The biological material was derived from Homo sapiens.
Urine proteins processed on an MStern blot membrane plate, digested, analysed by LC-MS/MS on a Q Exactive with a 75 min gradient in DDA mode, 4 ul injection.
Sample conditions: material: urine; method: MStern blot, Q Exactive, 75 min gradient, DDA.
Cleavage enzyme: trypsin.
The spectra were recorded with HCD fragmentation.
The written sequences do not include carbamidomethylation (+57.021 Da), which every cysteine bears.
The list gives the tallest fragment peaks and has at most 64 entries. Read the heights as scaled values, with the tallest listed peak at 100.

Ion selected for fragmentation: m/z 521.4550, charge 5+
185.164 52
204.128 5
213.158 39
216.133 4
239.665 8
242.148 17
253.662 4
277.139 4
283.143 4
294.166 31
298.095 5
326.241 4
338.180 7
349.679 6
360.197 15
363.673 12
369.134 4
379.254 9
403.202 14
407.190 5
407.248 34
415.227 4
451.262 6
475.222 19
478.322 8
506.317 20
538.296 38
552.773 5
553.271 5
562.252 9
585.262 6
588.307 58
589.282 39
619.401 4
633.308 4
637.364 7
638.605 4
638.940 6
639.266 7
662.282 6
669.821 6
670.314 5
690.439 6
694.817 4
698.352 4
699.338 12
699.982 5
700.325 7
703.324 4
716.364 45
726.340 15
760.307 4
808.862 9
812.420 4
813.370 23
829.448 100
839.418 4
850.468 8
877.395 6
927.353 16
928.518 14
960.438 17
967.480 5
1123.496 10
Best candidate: RHLVLACHYDSKYFSHWNNR, firm
Calculated mass: 2602.2400 Da
Precursor mass error: -0.5 ppm
Explained intensity: 39%
Bonds covered: 14 of 19
From protein: Glutaminyl-peptide cyclotransferase (QPCT, Q16769)
Protein's organism: Homo sapiens
Order taken from the database: R1-H2, Y9-D10, S11-K12, N18-R20
Peak annotations:
185.164 52 n/a
204.128 5 b3 2+
213.158 39 n/a
216.133 4 n/a
239.665 8 n/a
242.148 17 n/a
253.662 4 b4 2+
277.139 4 b2-NH3
283.143 4 n/a
294.166 31 b2
298.095 5 n/a
326.241 4 int. LVL
338.180 7 n/a
349.679 6 n/a
360.197 15 n/a
363.673 12 y5 2+
369.134 4 int. ACH
379.254 9 a3
403.202 14 y3
407.190 5 y6 2+
407.248 34 b3
415.227 4 n/a
451.262 6 n/a
475.222 19 n/a
478.322 8 a4
506.317 20 b4
538.296 38 n/a
552.773 5 n/a
553.271 5 n/a
562.252 9 y8 2+
585.262 6 y13 3+
588.307 58 n/a
589.282 39 y4
619.401 4 b5
633.308 4 b10 2+
637.364 7 n/a
638.605 4 y14 3+
638.940 6 y14 3+ M+1
639.266 7 n/a
662.282 6 y15 3+
669.821 6 y10 2+
670.314 5 n/a
690.439 6 b6
694.817 4 n/a
698.352 4 n/a
699.338 12 n/a
699.982 5 y16 3+
700.325 7 n/a
703.324 4 n/a
716.364 45 n/a
726.340 15 y5
760.307 4 n/a
808.862 9 y12 2+
812.420 4 n/a
813.370 23 y6
829.448 100 n/a
839.418 4 n/a
850.468 8 b7
877.395 6 y13 2+
927.353 16 n/a
928.518 14 n/a
960.438 17 y7
967.480 5 n/a
1123.496 10 y8